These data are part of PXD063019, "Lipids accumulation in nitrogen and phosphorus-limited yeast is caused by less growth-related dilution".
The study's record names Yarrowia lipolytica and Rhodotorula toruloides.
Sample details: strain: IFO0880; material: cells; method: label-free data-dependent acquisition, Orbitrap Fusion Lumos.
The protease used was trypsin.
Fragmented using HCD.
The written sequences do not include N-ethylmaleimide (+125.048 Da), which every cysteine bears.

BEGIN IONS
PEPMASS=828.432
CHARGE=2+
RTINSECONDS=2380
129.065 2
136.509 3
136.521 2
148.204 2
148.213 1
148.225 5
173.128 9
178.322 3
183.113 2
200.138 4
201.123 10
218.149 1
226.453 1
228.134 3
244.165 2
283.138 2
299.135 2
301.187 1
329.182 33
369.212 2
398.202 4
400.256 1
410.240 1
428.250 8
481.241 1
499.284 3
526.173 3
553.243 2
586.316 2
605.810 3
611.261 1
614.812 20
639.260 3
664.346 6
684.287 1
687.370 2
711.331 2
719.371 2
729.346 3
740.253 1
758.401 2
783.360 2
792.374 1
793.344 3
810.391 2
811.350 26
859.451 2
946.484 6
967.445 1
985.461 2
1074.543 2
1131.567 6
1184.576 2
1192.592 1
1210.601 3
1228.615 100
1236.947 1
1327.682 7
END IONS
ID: SLQVPGQSTATSGPTPK, probability 99%
Mods: none
Chemical formula: C70H118N20O26
Monoisotopic mass: 1654.8526 Da
Cleavages seen: 12 of 16
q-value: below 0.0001
Observed mass: 1654.849 Da
Residues whose order the peaks leave open: S1-L2, G13-T15, P16-K17
Assignments: 173.128 [a2], 183.113 [b2-H2O], 200.138 [internal QV-CO], 201.123 [b2], 228.134 [internal QV], 244.165 [y2], 283.138 [internal PGQ], 301.187 [a3], 329.182 [b3], 400.256 [a4], 410.240 [b4-H2O], 428.250 [b4], 499.284 [y5], 586.316 [y6], 605.810 [y13-H2O^2], 614.812 [y13^2], 664.346 [y14^2], 687.370 [y7], 719.371 [y15-H2O^2], 758.401 [y8], 859.451 [y9], 946.484 [y10], 1074.543 [y11], 1131.567 [y12], 1210.601 [y13-H2O], 1228.615 [y13], 1327.682 [y14]